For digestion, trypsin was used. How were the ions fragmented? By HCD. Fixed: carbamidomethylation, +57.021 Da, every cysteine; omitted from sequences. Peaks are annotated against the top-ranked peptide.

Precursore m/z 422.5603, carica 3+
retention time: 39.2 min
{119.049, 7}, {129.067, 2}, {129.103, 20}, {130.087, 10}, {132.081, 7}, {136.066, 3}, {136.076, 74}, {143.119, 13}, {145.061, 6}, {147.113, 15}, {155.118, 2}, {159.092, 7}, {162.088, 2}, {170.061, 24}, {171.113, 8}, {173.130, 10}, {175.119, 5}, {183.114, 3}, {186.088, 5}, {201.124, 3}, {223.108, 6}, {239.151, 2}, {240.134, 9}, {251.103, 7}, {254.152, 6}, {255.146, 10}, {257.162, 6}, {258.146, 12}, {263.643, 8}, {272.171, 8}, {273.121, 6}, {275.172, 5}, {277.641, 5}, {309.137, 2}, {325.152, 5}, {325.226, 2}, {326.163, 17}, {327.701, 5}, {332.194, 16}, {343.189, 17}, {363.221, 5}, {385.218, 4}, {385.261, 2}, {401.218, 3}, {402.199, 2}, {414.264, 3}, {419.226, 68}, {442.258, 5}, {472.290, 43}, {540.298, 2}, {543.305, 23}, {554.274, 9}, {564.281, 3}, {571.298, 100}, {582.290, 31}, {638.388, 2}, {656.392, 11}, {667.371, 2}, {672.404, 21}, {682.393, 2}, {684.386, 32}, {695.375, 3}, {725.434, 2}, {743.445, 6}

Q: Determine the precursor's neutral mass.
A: (m/z − 1.00728) × 3 = 1264.659 Da.

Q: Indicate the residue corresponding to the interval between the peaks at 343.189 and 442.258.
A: The difference is 99.069, which corresponds to valine (V), residue mass 99.068.

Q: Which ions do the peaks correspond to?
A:
ion	m/z
y1-H2O	129.103
y1-NH3	130.087
imm. Y	136.076
SG internal	145.061
y1	147.113
imm. W	159.092
GQ internal	186.088
YS-CO internal	223.108
YS internal	251.103
y2-H2O	257.162
y2-NH3	258.146
SGQ internal	273.121
y2	275.172
b4-NH3++	277.641
b2-NH3	326.163
y3	332.194
b2	343.189
RVE internal	385.218
y4-H2O	401.218
y4-NH3	402.199
a3	414.264
y4	419.226
b3	442.258
y9++	540.298
a4	543.305
b4-NH3	554.274
y5-H2O	564.281
b4	571.298
y5	582.290
a5	656.392
b5	684.386
y6	695.375

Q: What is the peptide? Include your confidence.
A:
* WRVEIYSGQK (confidence 99%)

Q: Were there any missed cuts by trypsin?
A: Yes; the enzyme missed 1, after R2.

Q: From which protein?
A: Protein zwilch homolog (ZWILCH, Q9H900), residues 531 to 540.